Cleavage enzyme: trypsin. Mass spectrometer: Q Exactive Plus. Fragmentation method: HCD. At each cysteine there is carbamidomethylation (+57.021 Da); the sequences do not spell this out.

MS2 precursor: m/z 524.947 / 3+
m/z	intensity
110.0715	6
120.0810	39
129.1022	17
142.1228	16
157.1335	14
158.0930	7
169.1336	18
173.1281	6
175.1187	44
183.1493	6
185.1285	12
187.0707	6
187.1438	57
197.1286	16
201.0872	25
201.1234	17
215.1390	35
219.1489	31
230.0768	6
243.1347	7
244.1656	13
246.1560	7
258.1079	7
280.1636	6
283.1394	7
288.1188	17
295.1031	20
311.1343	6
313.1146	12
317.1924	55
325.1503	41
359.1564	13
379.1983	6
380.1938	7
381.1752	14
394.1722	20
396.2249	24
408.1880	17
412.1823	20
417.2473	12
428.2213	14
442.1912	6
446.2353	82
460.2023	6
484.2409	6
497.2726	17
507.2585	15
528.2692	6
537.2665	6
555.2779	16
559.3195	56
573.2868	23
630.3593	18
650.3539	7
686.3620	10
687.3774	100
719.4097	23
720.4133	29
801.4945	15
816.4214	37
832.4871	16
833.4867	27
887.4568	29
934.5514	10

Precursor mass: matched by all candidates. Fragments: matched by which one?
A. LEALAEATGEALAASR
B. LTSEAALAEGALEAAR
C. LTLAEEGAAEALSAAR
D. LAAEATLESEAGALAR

Choice B (LTSEAALAEGALEAAR).

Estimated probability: 99%
Peaks accounted for:
157.1335 internal AL-CO
158.0930 y1-NH3
175.1187 y1
185.1285 internal AL
187.0707 internal EG
187.1438 a2
197.1286 b2-H2O
201.0872 internal EA
215.1390 b2
243.1347 internal LE
246.1560 y2
258.1079 internal AEG
280.1636 y5^2+
288.1188 internal SEA
317.1924 y3
359.1564 internal SEAA
428.2213 y4-H2O
446.2353 y4
484.2409 b5-H2O
555.2779 b6-H2O
559.3195 y5
573.2868 b6
630.3593 y6
687.3774 y7
816.4214 y8
887.4568 y9